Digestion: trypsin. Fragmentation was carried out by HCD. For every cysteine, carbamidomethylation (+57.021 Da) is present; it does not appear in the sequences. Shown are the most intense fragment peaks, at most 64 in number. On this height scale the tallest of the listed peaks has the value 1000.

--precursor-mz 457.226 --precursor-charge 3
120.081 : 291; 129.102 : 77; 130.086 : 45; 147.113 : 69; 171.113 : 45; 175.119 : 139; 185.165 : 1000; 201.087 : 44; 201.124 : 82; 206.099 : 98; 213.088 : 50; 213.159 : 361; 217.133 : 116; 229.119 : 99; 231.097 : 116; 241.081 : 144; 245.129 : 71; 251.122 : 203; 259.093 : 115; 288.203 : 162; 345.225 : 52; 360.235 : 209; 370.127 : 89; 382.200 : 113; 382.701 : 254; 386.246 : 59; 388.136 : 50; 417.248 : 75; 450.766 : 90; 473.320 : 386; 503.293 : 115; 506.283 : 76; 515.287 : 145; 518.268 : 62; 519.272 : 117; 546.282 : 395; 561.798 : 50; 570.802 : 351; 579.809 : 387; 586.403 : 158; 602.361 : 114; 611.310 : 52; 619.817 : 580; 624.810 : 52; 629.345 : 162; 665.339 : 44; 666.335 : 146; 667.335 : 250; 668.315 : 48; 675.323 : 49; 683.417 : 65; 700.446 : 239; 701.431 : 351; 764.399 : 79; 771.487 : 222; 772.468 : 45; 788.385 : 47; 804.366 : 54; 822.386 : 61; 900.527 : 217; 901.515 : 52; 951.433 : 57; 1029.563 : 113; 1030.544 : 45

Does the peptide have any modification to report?
None.

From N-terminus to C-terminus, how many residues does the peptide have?
A total of 10 residues.

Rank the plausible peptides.
MFFRQQDEIR - very strong

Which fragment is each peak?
{"175.119": "y1+", "288.203": "y2+", "417.248": "y3+", "788.385": "y6+", "546.282": "y8++", "619.817": "y9++", "251.122": "a2+", "120.081": "immonium F"}
Probable second peptide in the scan: LVEEEANILGRK (3+), giving y1+ 147.113, b2+ 213.159, y3+ 360.235, y4+ 473.320, y5+ 586.403, y6+ 700.446, y7+ 771.487, y8+ 900.527, y9+ 1029.563